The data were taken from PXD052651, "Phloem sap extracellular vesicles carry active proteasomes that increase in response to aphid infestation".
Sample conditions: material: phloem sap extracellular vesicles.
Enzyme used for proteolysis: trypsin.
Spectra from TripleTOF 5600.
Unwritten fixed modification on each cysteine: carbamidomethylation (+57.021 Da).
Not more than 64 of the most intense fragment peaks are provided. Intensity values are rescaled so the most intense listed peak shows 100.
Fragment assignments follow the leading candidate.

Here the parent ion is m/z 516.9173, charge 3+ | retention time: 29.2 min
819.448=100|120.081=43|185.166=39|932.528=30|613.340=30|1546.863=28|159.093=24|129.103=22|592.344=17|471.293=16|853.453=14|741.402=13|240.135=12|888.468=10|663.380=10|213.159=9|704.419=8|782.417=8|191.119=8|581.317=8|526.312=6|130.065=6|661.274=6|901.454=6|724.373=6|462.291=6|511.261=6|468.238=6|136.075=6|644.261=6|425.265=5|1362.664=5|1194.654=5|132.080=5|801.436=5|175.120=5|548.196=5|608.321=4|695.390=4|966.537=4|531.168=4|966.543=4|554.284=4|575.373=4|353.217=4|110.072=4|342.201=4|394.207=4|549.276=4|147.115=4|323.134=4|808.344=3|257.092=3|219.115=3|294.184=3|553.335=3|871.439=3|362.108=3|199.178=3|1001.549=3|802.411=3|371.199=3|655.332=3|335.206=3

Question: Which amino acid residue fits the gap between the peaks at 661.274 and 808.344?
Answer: A residue mass of 147.068, that of phenylalanine (F), matches the observed gap of 147.070.

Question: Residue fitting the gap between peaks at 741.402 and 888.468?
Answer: A difference of 147.066 is observed; it matches phenylalanine (F), residue mass 147.068.

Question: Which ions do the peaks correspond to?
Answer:
mz,ion
175.12,y1 +R
425.27,y3 +LH
526.31,y4 +T
613.34,y5 +S
741.40,y6 +Q
371.20,y6 2+
888.47,y7 +F
1001.55,y8 +I
1362.66,y11 +SNC
548.20,b4
661.27,b5 +I
808.34,b6 +F
724.37,y6-NH3
871.44,y7-NH3
531.17,b4-NH3
644.26,b5-NH3
110.07,H immonium
120.08,F immonium
159.09,W immonium

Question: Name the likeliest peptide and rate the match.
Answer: WSNCIFQSTLHR
Posterior probability: 0.99

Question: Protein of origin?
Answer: 2-oxoglutarate-dependent dioxygenase (E6C27_scaffold41G00920, A0A5A7V724), residues 261 to 272.

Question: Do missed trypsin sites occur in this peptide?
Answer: No.